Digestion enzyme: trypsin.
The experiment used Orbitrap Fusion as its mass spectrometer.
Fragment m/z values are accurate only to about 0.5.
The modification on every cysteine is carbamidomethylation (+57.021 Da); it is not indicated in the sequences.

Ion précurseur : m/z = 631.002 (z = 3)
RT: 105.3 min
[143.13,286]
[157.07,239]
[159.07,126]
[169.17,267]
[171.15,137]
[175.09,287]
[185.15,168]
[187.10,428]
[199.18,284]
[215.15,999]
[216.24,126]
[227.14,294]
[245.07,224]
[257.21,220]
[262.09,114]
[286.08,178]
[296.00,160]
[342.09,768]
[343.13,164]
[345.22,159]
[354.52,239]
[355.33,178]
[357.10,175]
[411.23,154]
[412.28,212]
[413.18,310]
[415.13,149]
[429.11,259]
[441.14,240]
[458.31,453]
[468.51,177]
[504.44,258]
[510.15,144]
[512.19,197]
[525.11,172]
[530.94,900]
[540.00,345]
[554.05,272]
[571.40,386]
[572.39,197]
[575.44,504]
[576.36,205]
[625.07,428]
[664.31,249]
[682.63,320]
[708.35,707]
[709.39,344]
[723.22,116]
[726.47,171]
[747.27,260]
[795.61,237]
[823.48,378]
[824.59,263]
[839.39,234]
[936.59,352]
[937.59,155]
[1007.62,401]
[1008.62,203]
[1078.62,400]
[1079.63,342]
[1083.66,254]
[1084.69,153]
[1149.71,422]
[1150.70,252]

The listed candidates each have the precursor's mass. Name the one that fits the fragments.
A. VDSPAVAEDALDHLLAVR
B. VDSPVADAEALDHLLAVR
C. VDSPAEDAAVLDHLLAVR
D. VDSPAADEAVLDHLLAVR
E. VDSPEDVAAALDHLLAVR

Option E.

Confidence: very high, 99%
Fragment ions: 175.09: y1 | 345.22: y3 | 458.31: y4 | 571.40: y5 | 823.48: y7 | 412.28: y7(2+) | 936.59: y8 | 1007.62: y9 | 504.44: y9(2+) | 1078.62: y10 | 540.00: y10(2+) | 1149.71: y11 | 575.44: y11(2+) | 682.63: y13(2+) | 795.61: y15(2+) | 215.15: b2 | 157.07: y1-18 | 257.21: y2-17 | 510.15: b5-18 | 187.10: a2 | 530.94: y15(3+) or y10-18(2+) | 708.35: y6 or b14-18(2+) | 937.59: y8 M+1 | 1008.62: y9 M+1 | 1079.63: y10 M+1 | 1150.70: y11 M+1